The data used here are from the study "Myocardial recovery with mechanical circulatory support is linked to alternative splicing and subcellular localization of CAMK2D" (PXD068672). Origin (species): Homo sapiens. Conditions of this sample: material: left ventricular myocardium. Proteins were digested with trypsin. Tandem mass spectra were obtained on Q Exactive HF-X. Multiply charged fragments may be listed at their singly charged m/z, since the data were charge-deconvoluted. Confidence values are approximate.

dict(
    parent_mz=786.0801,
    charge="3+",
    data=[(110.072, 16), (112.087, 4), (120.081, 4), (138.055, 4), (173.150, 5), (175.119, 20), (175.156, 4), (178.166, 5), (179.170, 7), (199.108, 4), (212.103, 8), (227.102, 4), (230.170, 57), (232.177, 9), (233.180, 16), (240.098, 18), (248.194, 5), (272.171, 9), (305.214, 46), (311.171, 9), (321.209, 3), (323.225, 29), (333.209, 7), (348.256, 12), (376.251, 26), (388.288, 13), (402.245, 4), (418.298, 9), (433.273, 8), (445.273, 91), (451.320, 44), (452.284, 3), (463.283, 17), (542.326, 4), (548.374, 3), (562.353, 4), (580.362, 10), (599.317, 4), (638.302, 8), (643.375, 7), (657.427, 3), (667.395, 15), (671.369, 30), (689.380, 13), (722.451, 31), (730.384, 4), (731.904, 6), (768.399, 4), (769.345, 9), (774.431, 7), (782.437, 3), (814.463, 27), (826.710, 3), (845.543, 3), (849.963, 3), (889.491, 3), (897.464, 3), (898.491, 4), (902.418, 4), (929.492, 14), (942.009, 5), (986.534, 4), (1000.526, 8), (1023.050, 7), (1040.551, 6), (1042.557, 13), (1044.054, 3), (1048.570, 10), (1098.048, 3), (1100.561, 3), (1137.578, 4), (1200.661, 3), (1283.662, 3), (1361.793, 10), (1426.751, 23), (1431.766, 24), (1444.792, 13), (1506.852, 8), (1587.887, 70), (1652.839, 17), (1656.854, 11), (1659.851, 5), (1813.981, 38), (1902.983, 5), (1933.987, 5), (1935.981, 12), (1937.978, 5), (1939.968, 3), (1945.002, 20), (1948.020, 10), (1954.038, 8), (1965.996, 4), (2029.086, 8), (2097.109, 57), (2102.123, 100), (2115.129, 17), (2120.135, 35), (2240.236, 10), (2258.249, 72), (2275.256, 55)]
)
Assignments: 451.32 (y1 +K(tmtpro)), 580.36 (y2 +E), 667.40 (y3 +S), 814.46 (y4 +F), 929.49 (y5 +D), 1361.79 (y6 +K(tmtpro)), 1587.89 (y8 +PE), 1813.98 (y10 +PE), 376.25 (b1 +(tmtpro)-A), 769.35 (b4 +S(ph)PE), 562.35 (y2-18), 849.96 (y9-18^2), 898.49 (y10-18^2), 942.01 (y11-98^2), 445.27 (b2-98), 542.33 (b3-98), 671.37 (b4-98), 897.46 (b6-98), 1444.79 (b8-98), 348.26 (a1), 774.43 (internal PEK(tmtpro)D), 782.44 (internal K(tmtpro)DFS), 1000.53 (internal PEPEK(tmtpro)D), 120.08 (immonium F), 305.21 (tag ion)
Interpretation: (tmtpro)-AS(ph)PEPEK(tmtpro)DFSEK(tmtpro), almost certain, 99%
Calculated monoisotopic mass: 2355.2181 Da; Share of listed intensity explained: 34%; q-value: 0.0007; Protein's organism: Homo sapiens; Measured neutral mass: 2355.218 Da; Residues the ladder does not order: P3-E4, P5-E6